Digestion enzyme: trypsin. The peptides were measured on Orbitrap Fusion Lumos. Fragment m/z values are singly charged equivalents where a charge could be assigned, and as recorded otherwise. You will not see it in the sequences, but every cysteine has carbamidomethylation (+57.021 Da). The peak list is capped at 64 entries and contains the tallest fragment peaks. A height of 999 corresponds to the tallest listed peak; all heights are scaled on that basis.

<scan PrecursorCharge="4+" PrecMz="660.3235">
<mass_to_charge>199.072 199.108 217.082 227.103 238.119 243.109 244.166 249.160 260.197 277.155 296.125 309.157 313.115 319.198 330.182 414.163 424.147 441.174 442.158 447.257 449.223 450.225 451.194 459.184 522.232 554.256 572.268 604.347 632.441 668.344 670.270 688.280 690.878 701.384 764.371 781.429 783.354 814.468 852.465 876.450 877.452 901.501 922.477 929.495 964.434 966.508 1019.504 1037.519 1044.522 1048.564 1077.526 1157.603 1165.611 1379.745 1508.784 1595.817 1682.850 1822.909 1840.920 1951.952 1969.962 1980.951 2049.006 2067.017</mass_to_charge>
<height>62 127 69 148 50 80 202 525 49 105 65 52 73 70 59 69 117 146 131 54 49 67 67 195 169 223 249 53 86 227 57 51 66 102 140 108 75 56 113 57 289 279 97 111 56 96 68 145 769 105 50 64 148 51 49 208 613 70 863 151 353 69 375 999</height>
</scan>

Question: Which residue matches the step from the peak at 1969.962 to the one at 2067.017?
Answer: For a gap of 97.055, the match is proline (P), with residue mass 97.053.

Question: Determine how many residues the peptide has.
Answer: Peptide length = 23 residues.

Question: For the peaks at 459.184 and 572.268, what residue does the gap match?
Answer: Gap 113.084: leucine or isoleucine (L/I), residue mass 113.084.

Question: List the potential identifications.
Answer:
1. QNSEIPESASSETLKDKEEEFLK [very high, 99%]

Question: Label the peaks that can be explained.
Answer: 260.197 is y2 +LK; 1037.519 is y8; 1165.611 is y9 +K; 1379.745 is y11 +TL; 1508.784 is y12 +E; 1595.817 is y13 +S; 1682.850 is y14 +S; 877.452 is y15++ +A; 1840.920 is y16 +S; 1969.962 is y17 +E; 2067.017 is y18 +P; 243.109 is b2 +QN; 459.184 is b4 +SE; 572.268 is b5 +I; 1019.504 is y8-H2O; 1822.909 is y16-H2O; 1951.952 is y17-H2O; 2049.006 is y18-H2O; 313.115 is b3-NH3; 441.174 is b4-H2O; 442.158 is b4-NH3; 554.256 is b5-H2O; 199.072 is internal-SE-H2O; 199.108 is internal-PE-CO; 217.082 is internal-SE; 227.103 is internal-PE